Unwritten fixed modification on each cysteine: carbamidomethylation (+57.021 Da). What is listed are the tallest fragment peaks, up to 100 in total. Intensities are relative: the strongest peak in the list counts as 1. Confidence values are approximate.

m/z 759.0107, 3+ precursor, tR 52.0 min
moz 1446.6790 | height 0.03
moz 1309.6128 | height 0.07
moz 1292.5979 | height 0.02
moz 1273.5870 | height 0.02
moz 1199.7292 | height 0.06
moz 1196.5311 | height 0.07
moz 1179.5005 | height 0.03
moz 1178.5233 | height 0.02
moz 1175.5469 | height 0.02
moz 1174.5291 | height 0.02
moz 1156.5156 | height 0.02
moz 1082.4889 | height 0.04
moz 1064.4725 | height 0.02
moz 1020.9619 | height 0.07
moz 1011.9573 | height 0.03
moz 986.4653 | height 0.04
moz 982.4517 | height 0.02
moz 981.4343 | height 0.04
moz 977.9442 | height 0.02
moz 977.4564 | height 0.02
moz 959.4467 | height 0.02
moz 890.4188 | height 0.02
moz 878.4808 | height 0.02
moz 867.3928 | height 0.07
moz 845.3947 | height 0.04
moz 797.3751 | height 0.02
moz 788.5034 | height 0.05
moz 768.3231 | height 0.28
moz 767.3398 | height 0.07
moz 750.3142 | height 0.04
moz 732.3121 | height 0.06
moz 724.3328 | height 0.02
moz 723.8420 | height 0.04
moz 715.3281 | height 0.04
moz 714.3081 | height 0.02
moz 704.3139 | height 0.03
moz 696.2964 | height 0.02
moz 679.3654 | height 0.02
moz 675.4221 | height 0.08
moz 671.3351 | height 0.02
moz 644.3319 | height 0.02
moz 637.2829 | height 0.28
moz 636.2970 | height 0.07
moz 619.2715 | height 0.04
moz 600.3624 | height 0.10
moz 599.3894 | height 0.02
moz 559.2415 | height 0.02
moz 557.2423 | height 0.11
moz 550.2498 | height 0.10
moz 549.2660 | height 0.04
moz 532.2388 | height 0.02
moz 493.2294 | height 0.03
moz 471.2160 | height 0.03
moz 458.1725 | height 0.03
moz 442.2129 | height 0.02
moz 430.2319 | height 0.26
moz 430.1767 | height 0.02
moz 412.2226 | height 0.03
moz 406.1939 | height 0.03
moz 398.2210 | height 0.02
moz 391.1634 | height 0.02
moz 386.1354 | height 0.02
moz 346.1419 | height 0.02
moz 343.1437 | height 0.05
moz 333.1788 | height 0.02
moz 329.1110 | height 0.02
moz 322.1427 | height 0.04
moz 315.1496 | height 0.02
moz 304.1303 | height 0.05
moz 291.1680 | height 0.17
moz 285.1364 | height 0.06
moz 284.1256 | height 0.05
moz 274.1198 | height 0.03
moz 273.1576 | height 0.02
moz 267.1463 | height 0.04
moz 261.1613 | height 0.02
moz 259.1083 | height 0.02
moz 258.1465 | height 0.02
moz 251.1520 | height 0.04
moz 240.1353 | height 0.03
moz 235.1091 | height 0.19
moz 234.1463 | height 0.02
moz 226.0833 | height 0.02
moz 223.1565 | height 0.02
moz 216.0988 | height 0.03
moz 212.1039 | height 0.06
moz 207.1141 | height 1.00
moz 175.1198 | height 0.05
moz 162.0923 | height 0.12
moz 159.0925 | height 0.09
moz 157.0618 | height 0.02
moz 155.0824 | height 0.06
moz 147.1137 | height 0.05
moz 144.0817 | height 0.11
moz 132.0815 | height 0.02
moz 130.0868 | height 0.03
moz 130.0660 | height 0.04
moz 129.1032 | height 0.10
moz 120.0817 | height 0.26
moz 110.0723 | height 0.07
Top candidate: SFSSSWFHLNTNVMSGSN(deam)GSK (firm, 99%)
Chemical formula: C98H143N27O34S
Calculated monoisotopic mass: 2274.0011 Da
Error: +4.0 ppm
Explained intensity: 64%
Cleavages seen: 18 of 20
Order not fixed by the main ion series: S1-F2
Fragment matches:
110.0723,immonium H
120.0817,immonium F
129.1032,y1-H2O
130.0868,y1-NH3
147.1137,y1
159.0925,immonium W
207.1141,a2
216.0988,internal NT
223.1565,internal HL-CO
234.1463,y2
235.1091,b2
251.1520,internal HL
273.1576,y3-H2O
274.1198,internal SW
285.1364,internal FH
291.1680,y3
304.1303,b3-H2O
322.1427,b3
391.1634,b4-H2O
398.2210,internal FHL
406.1939,y4
471.2160,internal WFH
493.2294,y5
532.2388,y6-H2O
550.2498,y6
619.2715,y7-H2O
637.2829,y7
715.3281,y14-NH3^2
723.8420,y14^2
750.3142,y8-H2O
768.3231,y8
797.3751,y15^2
867.3928,y9
890.4188,y16^2
977.4564,y18^2
981.4343,y10
1011.9573,y19-H2O^2
1020.9619,y19^2
1064.4725,y11-H2O
1082.4889,y11
1175.5469,b10-H2O
1178.5233,y12-H2O
1179.5005,y12-NH3
1196.5311,y12
1292.5979,y13-NH3
1309.6128,y13
1446.6790,y14

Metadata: Taxon: Homo sapiens. The peptide ions were fragmented by HCD.